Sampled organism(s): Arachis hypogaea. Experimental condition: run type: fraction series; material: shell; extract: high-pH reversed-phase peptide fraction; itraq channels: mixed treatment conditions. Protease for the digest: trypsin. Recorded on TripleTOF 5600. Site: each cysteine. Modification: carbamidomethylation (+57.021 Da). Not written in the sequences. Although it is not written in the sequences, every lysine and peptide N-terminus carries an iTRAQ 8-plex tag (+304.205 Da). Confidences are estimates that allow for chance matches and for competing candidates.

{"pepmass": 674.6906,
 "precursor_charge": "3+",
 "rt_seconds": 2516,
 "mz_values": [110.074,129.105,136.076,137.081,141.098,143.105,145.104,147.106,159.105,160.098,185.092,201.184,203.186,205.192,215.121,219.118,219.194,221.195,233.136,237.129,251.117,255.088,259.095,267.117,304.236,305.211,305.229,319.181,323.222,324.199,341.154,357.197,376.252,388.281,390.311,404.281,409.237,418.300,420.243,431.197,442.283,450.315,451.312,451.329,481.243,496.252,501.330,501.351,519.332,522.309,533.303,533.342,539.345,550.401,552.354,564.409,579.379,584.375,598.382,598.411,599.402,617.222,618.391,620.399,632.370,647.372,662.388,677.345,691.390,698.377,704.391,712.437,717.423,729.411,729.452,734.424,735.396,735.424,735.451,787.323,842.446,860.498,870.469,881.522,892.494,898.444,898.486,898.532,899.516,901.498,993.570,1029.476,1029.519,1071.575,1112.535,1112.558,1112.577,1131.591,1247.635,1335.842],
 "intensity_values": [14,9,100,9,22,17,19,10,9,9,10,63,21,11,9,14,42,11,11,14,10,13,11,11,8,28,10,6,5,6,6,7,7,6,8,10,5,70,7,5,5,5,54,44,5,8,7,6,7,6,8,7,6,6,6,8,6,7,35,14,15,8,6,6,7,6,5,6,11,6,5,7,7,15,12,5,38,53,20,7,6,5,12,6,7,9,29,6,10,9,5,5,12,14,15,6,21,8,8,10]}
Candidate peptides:
1) ITTDYMTYMFK (confidence 0.99)
Modified residues: only the fixed ones | Chemical formula: C79[13C]14H144N18[15N]2O25S2 | Calculated monoisotopic mass: 2021.0463 Da | Mass error: +1.8 ppm | Backbone bonds with an ion: 8 of 10 | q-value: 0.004 | Specificity: one end was not made by the enzyme | Order taken from the database: Y8-M9
Annotated peaks: 136.076 [immonium Y]; 418.300 [b1]; 451.312 [y1]; 735.424 [b4]; 598.382 [y2]; 898.486 [b5]; 305.211 [intact tag]; 1029.519 [b6]; 137.081 [immonium Y M+1]; 892.494 [y4]; 501.330 [b2-H2O]; 1112.558 [b7-H2O]; 620.399 [b3]